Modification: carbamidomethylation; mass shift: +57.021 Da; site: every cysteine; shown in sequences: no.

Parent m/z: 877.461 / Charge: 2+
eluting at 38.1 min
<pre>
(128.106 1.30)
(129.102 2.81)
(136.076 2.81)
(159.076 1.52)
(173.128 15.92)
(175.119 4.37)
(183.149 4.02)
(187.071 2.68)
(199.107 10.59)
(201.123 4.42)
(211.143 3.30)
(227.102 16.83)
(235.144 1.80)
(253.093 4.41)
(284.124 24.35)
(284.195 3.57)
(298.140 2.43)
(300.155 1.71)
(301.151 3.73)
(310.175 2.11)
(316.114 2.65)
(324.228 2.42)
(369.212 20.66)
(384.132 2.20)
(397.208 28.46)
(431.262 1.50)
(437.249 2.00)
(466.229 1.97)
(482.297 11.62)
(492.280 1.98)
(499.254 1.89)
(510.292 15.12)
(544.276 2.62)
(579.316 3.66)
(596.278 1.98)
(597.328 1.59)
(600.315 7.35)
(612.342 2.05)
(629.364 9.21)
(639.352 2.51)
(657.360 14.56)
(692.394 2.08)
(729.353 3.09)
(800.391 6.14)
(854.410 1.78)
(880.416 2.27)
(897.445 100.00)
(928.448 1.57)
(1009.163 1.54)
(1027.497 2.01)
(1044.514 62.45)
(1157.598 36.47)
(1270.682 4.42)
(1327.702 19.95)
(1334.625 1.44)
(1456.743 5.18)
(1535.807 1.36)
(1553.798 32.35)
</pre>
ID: TVPEGLLFPAEYYVR
Probability correct: 0.99
Other possibilities: none found
Modified residues: none; Calculated mass: 1752.9087 Da; Bonds covered: 12 of 14; Species: Homo sapiens; Neutral mass: 1752.907 Da; Order not fixed by the main ion series: T1-V2, Y13-V14
Explained peaks:
y1: 175.12
y3: 437.25
y4: 600.32
y5: 729.35
y6: 800.39
y7: 897.45
y8: 1044.51
y9: 1157.60
y10: 1270.68
y11: 1327.70
y12: 1456.74
y13: 1553.80
b2: 201.12
b6: 597.33
y7-NH3: 880.42
y8-NH3: 1027.50
b5-H2O: 466.23
b6-H2O: 579.32
b7-H2O: 692.39
a2: 173.13
int(EG-CO): 159.08
int(EG): 187.07
int(PE-CO): 199.11
int(PE): 227.10
int(PEG): 284.12
int(GLL): 284.20
int(PAE): 298.14
int(EGL): 300.16
int(PEGL): 397.21
int(GLLF): 431.26
int(PEGLL): 510.29
int(PEGLLF): 657.36
immonium Y: 136.08

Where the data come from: The sample analysed here came from Homo sapiens. The proteins were cleaved with trypsin. The spectra come from Q Exactive, and fragmentation was by HCD.